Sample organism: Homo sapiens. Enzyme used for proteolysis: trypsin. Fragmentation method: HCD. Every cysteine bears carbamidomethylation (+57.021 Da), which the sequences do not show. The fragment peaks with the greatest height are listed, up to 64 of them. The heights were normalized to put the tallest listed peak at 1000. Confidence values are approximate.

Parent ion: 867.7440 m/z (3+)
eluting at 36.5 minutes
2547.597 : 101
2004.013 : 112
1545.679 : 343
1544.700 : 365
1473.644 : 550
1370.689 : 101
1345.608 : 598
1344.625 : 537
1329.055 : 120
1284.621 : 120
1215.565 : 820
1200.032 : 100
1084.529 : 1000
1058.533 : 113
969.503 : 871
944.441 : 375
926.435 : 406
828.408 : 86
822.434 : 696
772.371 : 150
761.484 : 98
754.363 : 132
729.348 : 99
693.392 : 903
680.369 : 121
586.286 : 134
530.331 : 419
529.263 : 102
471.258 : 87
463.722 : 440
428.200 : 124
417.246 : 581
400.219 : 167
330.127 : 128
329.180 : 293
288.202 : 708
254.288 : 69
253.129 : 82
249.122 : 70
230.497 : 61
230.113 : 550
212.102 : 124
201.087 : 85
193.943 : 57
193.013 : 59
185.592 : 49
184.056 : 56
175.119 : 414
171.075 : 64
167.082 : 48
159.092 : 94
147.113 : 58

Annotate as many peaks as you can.
175.119 (y1 +R), 288.202 (y2 +I), 417.246 (y3 +E), 530.331 (y4 +L), 693.392 (y5 +Y), 822.434 (y6 +E), 969.503 (y7 +F), 1084.529 (y8 +D), 1215.565 (y9 +M), 1344.625 (y10 +E), 1473.644 (y11 +E), 1544.700 (y12 +A), 230.113 (b2 +TQ), 329.180 (b3 +V), 400.219 (b4 +A), 471.258 (b5 +A), 586.286 (b6 +D), 772.371 (b7 +W), 944.441 (b9 +TA), 212.102 (b2-H2O), 754.363 (b7-H2O), 926.435 (b9-H2O), 201.087 (internal AE), 330.127 (internal AEE), 159.092 (immonium W)

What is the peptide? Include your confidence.
TQVAADWTALAEEMDFEYLEIR
Certainty: almost certain, 99%
Competing matches: none

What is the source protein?
Myeloid differentiation primary response protein MyD88 (MYD88, Q99836), residues 41 to 62.

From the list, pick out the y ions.
y1, y2, y3, y4, y5, y6, y7, y8, y9, y10, y11 and y12.

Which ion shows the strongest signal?
Peak at m/z 1084.529, assigned y8: the last 8 residues (DFEYLEIR), charge 1+.

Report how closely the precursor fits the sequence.
Theory gives m/z 867.7441; the error is then -0.1 ppm.